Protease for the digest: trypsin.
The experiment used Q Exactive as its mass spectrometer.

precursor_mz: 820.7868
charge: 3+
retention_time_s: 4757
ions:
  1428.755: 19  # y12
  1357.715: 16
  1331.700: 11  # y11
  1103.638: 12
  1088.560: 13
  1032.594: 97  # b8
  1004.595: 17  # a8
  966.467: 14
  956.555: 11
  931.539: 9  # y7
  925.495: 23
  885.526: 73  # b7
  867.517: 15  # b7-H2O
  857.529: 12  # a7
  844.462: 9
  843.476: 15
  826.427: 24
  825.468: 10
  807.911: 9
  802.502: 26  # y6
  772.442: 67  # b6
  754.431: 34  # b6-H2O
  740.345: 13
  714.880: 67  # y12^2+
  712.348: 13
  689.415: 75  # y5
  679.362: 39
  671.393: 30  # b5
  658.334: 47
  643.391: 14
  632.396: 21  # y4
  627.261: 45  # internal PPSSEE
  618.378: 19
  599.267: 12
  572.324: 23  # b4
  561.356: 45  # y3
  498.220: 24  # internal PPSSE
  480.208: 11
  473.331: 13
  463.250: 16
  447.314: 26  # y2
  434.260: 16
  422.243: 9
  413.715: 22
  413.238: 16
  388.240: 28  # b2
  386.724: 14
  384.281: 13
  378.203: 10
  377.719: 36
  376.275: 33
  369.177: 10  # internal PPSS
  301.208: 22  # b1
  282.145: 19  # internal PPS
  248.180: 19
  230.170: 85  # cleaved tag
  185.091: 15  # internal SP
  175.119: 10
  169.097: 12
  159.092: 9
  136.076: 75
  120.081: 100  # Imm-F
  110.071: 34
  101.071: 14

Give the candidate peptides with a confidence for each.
{"[TMT6plex]-ASPSVTLFPPSSEELGANK[TMT6plex]A": "confident, 99%"}

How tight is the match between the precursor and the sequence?
The calculated value is m/z 820.7844, and the resulting error is +2.9 ppm.

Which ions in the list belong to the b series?
b1, b2, b4, b5, b6, b7 and b8.

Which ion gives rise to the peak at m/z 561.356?
The annotation at m/z 561.356 is y3, which stands for the last 3 residues (NKA), charge 1+.

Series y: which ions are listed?
y2, y3, y4, y5, y6, y7, y11 and y12.